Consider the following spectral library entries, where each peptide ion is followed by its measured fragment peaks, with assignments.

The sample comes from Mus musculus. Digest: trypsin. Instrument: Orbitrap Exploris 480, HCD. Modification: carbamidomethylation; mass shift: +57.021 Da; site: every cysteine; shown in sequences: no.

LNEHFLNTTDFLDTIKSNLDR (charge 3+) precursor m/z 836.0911
110.071:536 H immonium
120.081:1000 F immonium
129.102:429
147.113:91
175.119:541 y1
186.123:155
228.134:208 b2
233.164:218 internal FL-CO
261.159:157 internal FL
267.108:132 internal EH
285.132:99 internal HF
366.703:121 y6^2
466.241:161 a4
473.769:115 y8^2
494.237:266 b4
517.273:120 y4
531.285:98 y9^2
593.278:160 b10^2
604.304:726 y5
613.308:181 a5
641.302:302 b5
661.359:170 y11^2
732.400:942 y6
754.387:228 b6
845.485:308 y7
868.431:217 b7
876.941:152 y15^2
933.482:167 y16^2
943.554:273
946.531:406 y8
1007.016:147 y17^2
1058.573:213
1061.557:748 y9
1107.578:94
1174.642:265 y10
1185.550:354 b10
1285.702:118
1321.709:136 y11
1332.624:141 b11
1436.737:122 y12
Posterior probability: 99%

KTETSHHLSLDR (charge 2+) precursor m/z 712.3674
110.071:364 H immonium
129.102:829
147.113:111
175.119:969 y1
227.806:168
230.149:116 b2
359.190:108 b3
372.223:114
401.215:245
439.234:165 y7^2
482.750:115 y8^2
490.262:533 y4
533.277:208 y9^2
584.221:210
588.793:215 y10-H2O^2
597.797:270 y10^2
603.346:610 y5
639.317:261 y11-H2O^2
639.809:122 y11-NH3^2
648.322:930 y11^2
656.330:118
666.312:130 b6-H2O
667.305:132 b6-NH3
684.331:267 b6
694.305:255
694.848:147
703.360:638 precursor-H2O^2
740.404:1000 y6
793.389:136
821.380:189 b7
877.464:577 y7
934.463:154 b8
935.434:134
964.495:474 y8
1065.545:547 y9
1186.554:104
1194.591:415 y10
1249.630:198 b11
1250.600:131
1295.633:419 y11
Posterior probability: 99%